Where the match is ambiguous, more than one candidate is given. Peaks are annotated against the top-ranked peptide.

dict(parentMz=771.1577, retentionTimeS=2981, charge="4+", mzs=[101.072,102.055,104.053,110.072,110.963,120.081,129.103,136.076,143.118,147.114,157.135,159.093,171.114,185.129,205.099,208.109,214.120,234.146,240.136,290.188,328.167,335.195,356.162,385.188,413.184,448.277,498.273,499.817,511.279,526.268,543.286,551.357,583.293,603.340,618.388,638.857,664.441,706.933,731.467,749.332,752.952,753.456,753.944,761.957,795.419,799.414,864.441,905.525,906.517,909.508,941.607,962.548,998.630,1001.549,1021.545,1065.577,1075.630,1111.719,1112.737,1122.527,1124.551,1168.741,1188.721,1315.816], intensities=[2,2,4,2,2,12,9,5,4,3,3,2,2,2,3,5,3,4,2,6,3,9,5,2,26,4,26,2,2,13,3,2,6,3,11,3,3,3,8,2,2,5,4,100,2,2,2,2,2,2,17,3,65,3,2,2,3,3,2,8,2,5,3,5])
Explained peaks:
101.072: Q immonium
102.055: E immonium
104.053: M immonium
136.076: Y immonium
157.135: a2
185.129: b2
511.279: b11^2+
603.340: b13^2+
638.857: b14^2+
749.332: y6
906.517: b10
1021.545: b11
1122.527: y9
What it could be: {"ALAATRPGPADLAALLSPAAMPYLEDMAQR": "60%", "none of these": "40%"}
Another precursor seems to contribute: QPFGIGPIIGLITSK/2 at m/z 770.96, with y1 147.114, y2 234.146, y3 335.195, y4 448.277, y6 618.388, y7 731.467, y9 941.607, y10 998.630, y11 1111.719, y12 1168.741

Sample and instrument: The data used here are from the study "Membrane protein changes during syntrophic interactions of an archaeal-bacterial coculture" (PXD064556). The study's record names Nitratidesulfovibrio vulgaris str. Hildenborough and Methanococcus maripaludis S2. Recorded for this sample: material: whole cells; medium: CCMA medium, anaerobic, 37 °C; time: stationary phase. Digestion: trypsin. Precursors were fragmented using HCD; instrument: Orbitrap Exploris 480.